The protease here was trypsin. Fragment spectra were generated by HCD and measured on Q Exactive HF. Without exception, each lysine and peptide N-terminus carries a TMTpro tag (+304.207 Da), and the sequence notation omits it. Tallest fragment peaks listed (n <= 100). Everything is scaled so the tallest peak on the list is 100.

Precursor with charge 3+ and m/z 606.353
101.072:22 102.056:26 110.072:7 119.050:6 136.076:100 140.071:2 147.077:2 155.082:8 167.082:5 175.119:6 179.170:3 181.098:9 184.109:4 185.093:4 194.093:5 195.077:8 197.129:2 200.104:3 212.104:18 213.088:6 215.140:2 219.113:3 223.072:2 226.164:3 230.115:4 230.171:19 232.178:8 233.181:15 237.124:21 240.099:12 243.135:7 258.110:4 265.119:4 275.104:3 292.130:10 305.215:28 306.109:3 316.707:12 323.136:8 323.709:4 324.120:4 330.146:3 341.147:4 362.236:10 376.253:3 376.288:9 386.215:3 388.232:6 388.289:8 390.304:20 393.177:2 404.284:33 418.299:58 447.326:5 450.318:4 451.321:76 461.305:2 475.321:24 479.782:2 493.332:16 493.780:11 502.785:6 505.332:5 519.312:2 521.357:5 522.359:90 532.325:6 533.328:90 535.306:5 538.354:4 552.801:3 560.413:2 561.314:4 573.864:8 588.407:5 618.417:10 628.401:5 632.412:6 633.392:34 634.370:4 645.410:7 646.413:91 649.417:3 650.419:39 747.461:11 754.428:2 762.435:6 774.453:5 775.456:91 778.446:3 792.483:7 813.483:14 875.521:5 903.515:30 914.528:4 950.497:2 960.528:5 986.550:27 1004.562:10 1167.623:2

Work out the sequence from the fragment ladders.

Given a precursor m/z of 606.353 and a charge of 3+, the neutral mass equals 1816.037 Da.

The y series is read from the C-terminus and starts from water plus a proton (19.018):
y1 451.321: +432.303 = K(+304.21)
y2 522.359: +71.038 = A
y3 650.419: +128.060 = Q
y4 813.483: +163.064 = Y
y5 914.528: +101.045 = T
Last y ion to MH+: 902.52 = a stretch that the mass alone does not identify

b series (read from the N-terminus; start 1.007, a proton):
b1 404.284: +403.277 = V with the terminal +304.21
b2 533.328: +129.044 = E
b3 646.413: +113.085 = L/I
b4 775.456: +129.043 = E
b5 903.515: +128.059 = Q
b6 1004.562: +101.047 = T
b7 1167.623: +163.061 = Y
Between the last b ion and the whole peptide (MH+ - H2O): 631.41 = a stretch that the mass alone does not identify

Assigned peptide VELEQTYQAK, theoretical mass 1816.023 Da. These steps cannot tell L from I.

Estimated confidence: 0.99
Fragment annotation:
- 136.076: immonium Y
- 775.456: b4
- 646.413: b3
- 533.328: b2
- 522.359: y2
- 451.321: y1
- 650.419: y3
- 633.392: y3-NH3
- 404.284: b1
- 903.515: b5
- 305.215: tag ion
- 986.550: b6-H2O
- 102.056: immonium E
- 101.072: immonium Q
- 237.124: internal TY-CO
- 212.104: internal QT-H2O
- 813.483: y4
- 240.099: internal EQ-H2O
- 747.461: a4
- 292.130: internal YQ
- 618.417: a3
- 1004.562: b6
- 376.288: a1
- 243.135: internal EL
- 632.412: y3-H2O
- 875.521: a5
- 628.401: b3-H2O
- 505.332: a2
- 265.119: internal TY
- 914.528: y5
- 230.115: internal QT
- 258.110: internal EQ
- 226.164: y1(2+)
- 200.104: internal QA
- 215.140: internal EL-CO
- 1167.623: b7
- 393.177: internal QTY